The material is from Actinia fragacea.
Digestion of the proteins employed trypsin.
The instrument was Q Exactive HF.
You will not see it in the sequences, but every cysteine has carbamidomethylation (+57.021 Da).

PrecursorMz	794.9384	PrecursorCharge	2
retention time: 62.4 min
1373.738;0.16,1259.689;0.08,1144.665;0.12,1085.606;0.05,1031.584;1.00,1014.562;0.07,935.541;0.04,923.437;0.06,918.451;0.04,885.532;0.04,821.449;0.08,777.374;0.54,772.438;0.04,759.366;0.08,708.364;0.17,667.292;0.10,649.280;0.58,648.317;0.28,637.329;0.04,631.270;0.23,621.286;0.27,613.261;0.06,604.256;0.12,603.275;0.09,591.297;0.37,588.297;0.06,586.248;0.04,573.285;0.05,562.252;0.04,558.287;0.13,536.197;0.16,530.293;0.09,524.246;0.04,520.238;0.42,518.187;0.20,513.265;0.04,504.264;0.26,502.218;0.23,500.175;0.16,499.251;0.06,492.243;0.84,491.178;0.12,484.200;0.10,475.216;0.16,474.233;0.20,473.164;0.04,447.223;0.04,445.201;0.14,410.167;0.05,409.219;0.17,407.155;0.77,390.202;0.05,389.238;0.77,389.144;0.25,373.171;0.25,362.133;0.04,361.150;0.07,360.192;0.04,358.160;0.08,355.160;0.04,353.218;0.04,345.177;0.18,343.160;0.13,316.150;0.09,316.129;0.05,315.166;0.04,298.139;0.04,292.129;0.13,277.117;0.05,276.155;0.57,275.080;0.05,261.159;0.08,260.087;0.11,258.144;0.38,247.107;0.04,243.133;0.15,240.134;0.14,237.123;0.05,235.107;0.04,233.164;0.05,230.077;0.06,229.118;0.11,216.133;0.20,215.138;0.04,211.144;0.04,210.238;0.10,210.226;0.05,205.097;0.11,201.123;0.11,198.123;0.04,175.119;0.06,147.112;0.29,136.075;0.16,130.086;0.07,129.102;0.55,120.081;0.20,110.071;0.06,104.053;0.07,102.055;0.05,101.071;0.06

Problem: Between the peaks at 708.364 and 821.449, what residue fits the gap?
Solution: It works out to 113.085, which fits leucine or isoleucine (L/I) (residue mass 113.084).

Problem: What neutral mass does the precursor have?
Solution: The calculation (m/z − 1.00728) × 2 returns 1587.862 Da.

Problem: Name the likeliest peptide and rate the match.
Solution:
- SKNDLPLIAIDSFR [99%]

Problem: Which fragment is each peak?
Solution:
120.081,imm. F
175.119,y1
198.123,b2-H2O
216.133,b2
409.219,y3
445.201,b4
524.246,y4
530.293,a5
558.287,b5
637.329,y5
708.364,y6
821.449,y7
1014.562,y9-NH3
1031.584,y9
1144.665,y10
1259.689,y11
1373.738,y12

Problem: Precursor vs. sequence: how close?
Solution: The theoretical value, m/z 794.9383, yields a relative error of +0.1 ppm.